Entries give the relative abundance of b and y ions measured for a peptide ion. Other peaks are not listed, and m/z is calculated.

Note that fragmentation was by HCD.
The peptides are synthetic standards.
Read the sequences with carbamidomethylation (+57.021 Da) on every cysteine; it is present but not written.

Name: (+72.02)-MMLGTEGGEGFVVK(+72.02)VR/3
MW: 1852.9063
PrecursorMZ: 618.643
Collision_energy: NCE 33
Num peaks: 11
175.119 22 y1
274.187 13 y2
287.190 6 y4 2+
336.724 5 y5 2+
474.303 43 y3
573.372 100 y4
672.440 72 y5
819.509 17 y6
876.530 33 y7
1005.573 3 y8
1119.616 1 y10

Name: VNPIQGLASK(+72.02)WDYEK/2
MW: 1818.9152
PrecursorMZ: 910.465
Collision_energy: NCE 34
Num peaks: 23
147.113 16 y1
214.119 100 b2
276.155 13 y2
311.171 34 b3
424.255 10 b4
439.219 32 y3
514.240 1 y7 2+
552.314 4 b5
554.246 42 y4
609.336 4 b6
698.841 2 y11 2+
722.420 2 b7
740.325 52 y5
803.909 9 y13 2+
940.441 28 y6
1027.473 51 y7
1098.510 67 y8
1211.594 17 y9
1266.684 2 b11
1268.616 93 y10
1396.674 39 y11
1509.758 8 y12
1606.811 11 y13

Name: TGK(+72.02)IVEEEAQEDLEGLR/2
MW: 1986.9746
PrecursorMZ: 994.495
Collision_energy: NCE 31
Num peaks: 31
159.076 4 b2
175.119 14 y1
288.203 2 y2
345.224 16 y3
359.193 100 b3
472.277 22 b4
474.267 9 y4
480.243 1 y8 2+
515.259 1 b9 2+
571.345 8 b5
580.283 1 y10 2+
587.351 13 y5
700.388 4 b6
702.378 12 y6
815.402 2 y14 2+
829.430 3 b7
831.421 13 y7
915.460 2 y15 2+
958.473 3 b8
959.479 13 y8
1029.510 1 b9
1030.516 20 y9
1157.568 1 b10
1159.559 16 y10
1286.611 1 b11
1288.602 14 y11
1401.638 2 b12
1417.644 35 y12
1514.722 1 b13
1516.713 31 y13
1629.797 8 y14

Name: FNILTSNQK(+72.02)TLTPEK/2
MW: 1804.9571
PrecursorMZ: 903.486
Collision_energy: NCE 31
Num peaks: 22
147.113 18 y1
262.119 100 b2
276.155 7 y2
373.208 39 y3
375.203 29 b3
474.256 21 y4
488.287 3 b4
565.806 1 y9 2+
587.340 3 y5
589.334 2 b5
610.320 1 b10 2+
659.846 2 y11 2+
688.388 8 y6
888.504 4 y7
1016.562 6 y8
1130.605 7 y9
1217.637 11 y10
1219.632 2 b10
1318.685 18 y11
1431.769 5 y12
1433.763 1 b12
1544.853 1 y13